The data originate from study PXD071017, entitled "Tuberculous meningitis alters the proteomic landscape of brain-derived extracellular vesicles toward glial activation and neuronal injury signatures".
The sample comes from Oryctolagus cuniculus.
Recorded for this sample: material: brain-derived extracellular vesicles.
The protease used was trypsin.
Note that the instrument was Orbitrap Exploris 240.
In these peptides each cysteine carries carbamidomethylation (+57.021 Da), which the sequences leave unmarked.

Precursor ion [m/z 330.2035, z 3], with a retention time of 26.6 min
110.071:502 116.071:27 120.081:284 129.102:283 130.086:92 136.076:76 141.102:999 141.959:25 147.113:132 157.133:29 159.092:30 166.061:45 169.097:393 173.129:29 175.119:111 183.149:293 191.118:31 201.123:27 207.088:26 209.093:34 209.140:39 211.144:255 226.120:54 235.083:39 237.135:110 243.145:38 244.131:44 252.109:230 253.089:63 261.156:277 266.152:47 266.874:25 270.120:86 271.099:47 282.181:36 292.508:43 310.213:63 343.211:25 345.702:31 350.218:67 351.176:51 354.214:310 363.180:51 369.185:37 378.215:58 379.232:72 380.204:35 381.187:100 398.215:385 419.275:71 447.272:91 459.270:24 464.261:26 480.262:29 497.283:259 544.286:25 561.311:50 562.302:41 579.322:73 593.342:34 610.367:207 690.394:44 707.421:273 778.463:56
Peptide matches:
* IPAPLVHNK (confidence 0.99)
Formula: C46H77N13O11
Monoisotopic mass: 987.5866 Da
Bonds covered: 8 of 8
Protein: Creatine kinase U-type, mitochondrial (CKMT1A, B7NZE9)
Protein positions: 408-416
Taxon: Oryctolagus cuniculus
Observed mass: 987.589 Da
Ion assignments: imm(H) 110.071, y1-H2O 129.102, y1-NH3 130.086, internal PA-CO 141.102, y1 147.113, internal PA 169.097, a2 183.149, internal VH-CO 209.140, b2 211.144, internal VH 237.135, y2-H2O 243.145, y2-NH3 244.131, internal HN 252.109, y2 261.156, internal PAP 266.152, b3 282.181, y8+++ 292.508, internal PLV 310.213, y6-NH3++ 345.702, internal LVH 350.218, internal VHN 351.176, y6++ 354.214, b4 379.232, y3-H2O 380.204, y3-NH3 381.187, y3 398.215, internal PLVH 447.272, internal LVHN 464.261, y4 497.283, internal PLVHN 561.311, y5-NH3 593.342, y5 610.367, y6-NH3 690.394, y6 707.421, y7 778.463